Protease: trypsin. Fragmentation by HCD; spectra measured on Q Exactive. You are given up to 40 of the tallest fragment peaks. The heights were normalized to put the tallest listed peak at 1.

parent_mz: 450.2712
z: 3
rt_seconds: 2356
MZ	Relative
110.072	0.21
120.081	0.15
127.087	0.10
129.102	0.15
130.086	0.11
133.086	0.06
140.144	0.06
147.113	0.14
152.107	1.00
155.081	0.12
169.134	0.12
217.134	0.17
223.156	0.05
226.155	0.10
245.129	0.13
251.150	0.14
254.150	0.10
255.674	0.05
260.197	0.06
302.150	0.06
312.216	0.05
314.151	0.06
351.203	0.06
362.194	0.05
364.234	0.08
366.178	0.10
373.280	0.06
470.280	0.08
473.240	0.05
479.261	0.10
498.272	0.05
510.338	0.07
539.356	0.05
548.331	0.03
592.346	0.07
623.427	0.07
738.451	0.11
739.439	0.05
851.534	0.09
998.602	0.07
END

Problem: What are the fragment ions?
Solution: y1 +K at 147.113, y2 +L at 260.197, y3 +L at 373.280, y4 +H at 510.338, y4 2+ at 255.674, y5 +L at 623.427, y5 2+ at 312.216, y6 +D at 738.451, y7 +I at 851.534, y8 +F at 998.602, y9 2+ +P at 548.331, b2 +K(+68.03)G at 254.150, b3 +P at 351.203, b4 +F at 498.272, y1-H2O at 129.102, y1-NH3 at 130.086, a1 at 169.134, a2 at 226.155, internal GPF at 302.150, internal LHL at 364.234, internal DLH at 366.178, internal PFID at 473.240, internal IDLH at 479.261, imm H at 110.072, imm F at 120.081

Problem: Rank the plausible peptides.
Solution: K(+68.03)GPFIDLHLLK (prob. 99%)

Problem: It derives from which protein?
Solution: Small ribosomal subunit protein uS19 (rpsS, P0A7U5), residues 7 to 17.

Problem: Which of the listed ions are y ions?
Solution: y1, y2, y3, y4, y5, y6, y7, y8 and y9.

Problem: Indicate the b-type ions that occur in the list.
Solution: b2, b3 and b4.

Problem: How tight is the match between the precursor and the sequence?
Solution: We calculate m/z 450.2711, so the error is +0.2 ppm.